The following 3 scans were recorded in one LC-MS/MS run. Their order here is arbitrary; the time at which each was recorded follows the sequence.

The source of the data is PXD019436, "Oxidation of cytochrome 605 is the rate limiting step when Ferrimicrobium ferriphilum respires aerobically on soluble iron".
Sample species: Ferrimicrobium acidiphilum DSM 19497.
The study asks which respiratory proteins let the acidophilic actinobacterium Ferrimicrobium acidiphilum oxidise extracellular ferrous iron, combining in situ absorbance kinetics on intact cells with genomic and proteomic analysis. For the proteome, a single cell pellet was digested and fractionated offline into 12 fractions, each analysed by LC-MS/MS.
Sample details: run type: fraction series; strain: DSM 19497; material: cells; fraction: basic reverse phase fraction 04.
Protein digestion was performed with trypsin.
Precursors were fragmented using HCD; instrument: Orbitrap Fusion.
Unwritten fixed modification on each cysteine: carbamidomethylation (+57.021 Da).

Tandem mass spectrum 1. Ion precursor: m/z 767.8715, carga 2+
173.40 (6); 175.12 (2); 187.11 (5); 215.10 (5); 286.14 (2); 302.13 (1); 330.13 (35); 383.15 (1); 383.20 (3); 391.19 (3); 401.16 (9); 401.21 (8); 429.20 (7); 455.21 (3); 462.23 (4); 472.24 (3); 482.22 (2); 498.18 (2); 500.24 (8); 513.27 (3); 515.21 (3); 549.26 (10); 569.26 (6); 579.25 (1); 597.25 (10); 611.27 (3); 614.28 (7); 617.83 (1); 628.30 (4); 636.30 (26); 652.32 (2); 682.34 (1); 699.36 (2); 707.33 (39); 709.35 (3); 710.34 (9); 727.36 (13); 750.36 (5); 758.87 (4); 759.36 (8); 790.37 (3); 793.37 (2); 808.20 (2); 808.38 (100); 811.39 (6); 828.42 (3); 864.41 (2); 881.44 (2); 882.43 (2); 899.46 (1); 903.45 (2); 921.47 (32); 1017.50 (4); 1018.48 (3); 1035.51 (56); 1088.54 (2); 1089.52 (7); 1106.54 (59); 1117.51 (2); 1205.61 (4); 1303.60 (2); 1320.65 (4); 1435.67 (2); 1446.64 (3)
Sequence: VDDVANLTASSASQ(+0.98)R
Chance of being right: 0.98
Annotation: 175.12 (y(1)); 187.11 (a(2)); 215.10 (b(2)); 286.14 (int. DVA); 302.13 (a(3)); 330.13 (b(3)); 391.19 (y(3)); 401.16 (int. DDVA); 401.21 (a(4)); 429.20 (b(4)); 462.23 (y(4)); 472.24 (a(5)); 482.22 (b(5)-H2O); 500.24 (b(5)); 549.26 (y(5)); 597.25 (b(6)-NH3); 614.28 (b(6)); 636.30 (y(6)); 652.32 (y(13)-NH3^2+); 699.36 (a(7)); 707.33 (y(7)); 709.35 (b(7)-H2O); 710.34 (b(7)-NH3); 727.36 (b(7)); 758.87 (precursor-H2O^2+); 759.36 (precursor-NH3^2+); 790.37 (y(8)-H2O); 808.38 (y(8)); 811.39 (b(8)-NH3); 828.42 (b(8)); 881.44 (b(9)-H2O); 882.43 (b(9)-NH3); 899.46 (b(9)); 903.45 (y(9)-H2O); 921.47 (y(9)); 1017.50 (y(10)-H2O); 1018.48 (y(10)-NH3); 1035.51 (y(10)); 1088.54 (y(11)-H2O); 1089.52 (y(11)-NH3); 1106.54 (y(11)); 1205.61 (y(12)); 1320.65 (y(13)); 1435.67 (y(14))
tR = 26.2 min

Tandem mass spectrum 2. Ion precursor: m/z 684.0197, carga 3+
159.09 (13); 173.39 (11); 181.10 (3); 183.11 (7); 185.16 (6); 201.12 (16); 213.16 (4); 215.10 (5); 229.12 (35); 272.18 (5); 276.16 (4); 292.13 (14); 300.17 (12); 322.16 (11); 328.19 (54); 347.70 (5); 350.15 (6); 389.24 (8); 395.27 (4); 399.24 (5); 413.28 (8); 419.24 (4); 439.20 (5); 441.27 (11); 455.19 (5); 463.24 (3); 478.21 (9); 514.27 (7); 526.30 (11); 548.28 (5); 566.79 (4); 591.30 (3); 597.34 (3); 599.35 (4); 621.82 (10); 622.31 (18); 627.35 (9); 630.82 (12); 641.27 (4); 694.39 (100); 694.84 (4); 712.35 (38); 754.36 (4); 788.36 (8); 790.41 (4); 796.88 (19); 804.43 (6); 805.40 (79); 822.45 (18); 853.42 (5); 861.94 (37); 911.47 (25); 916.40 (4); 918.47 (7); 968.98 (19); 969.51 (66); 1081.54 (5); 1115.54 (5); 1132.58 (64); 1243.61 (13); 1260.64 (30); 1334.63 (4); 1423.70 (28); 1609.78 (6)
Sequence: LDVLWYQYFQPAHLEK
Chance of being right: 0.99
Annotation: 159.09 (W immonium); 185.16 (int. VL-CO); 201.12 (a(2)); 213.16 (int. VL); 215.10 (int. DV); 229.12 (b(2)); 272.18 (int. LW-CO); 276.16 (y(2)); 292.13 (int. YQ); 300.17 (int. LW); 322.16 (int. WY-CO); 328.19 (b(3)); 347.70 (y(6)^2+); 350.15 (int. WY); 389.24 (y(3)); 399.24 (int. VLW); 413.28 (a(4)); 419.24 (int. PAHL); 439.20 (int. QYF); 441.27 (b(4)); 455.19 (int. YQY); 463.24 (int. LWY); 478.21 (int. WYQ); 514.27 (int. DVLW); 526.30 (y(4)); 548.28 (int. PAHLE); 566.79 (y(9)^2+); 591.30 (int. LWYQ); 597.34 (y(5)); 599.35 (a(5)); 621.82 (y(10)-H2O^2+); 622.31 (y(10)-NH3^2+); 627.35 (b(5)); 630.82 (y(10)^2+); 641.27 (int. WYQY); 694.39 (y(6)); 712.35 (y(11)^2+); 790.41 (b(6)); 796.88 (y(12)-NH3^2+); 804.43 (y(7)-H2O); 805.40 (y(12)^2+); 822.45 (y(7)); 853.42 (y(13)-NH3^2+); 861.94 (y(13)^2+); 911.47 (y(14)^2+); 918.47 (b(7)); 968.98 (y(15)^2+); 969.51 (y(8)); 1081.54 (b(8)); 1132.58 (y(9)); 1243.61 (y(10)-NH3); 1260.64 (y(10)); 1423.70 (y(11)); 1609.78 (y(12))
tR = 42.8 min

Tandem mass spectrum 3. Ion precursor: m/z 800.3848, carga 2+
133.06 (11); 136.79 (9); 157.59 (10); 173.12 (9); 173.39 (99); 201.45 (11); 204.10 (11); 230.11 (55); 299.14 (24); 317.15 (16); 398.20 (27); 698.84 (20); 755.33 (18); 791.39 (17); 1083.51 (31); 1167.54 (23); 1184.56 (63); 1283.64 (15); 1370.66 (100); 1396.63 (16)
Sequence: TQSVTSQIDHGIEAN
Chance of being right: 0.99
Annotation: 133.06 (y(1)); 204.10 (y(2)); 230.11 (b(2)); 299.14 (b(3)-H2O); 317.15 (b(3)); 398.20 (b(4)-H2O); 698.84 (b(13)^2+); 755.33 (y(7)); 791.39 (precursor-H2O^2+); 1083.51 (y(10)); 1167.54 (y(11)-NH3); 1184.56 (y(11)); 1370.66 (y(13))
tR = 27.3 min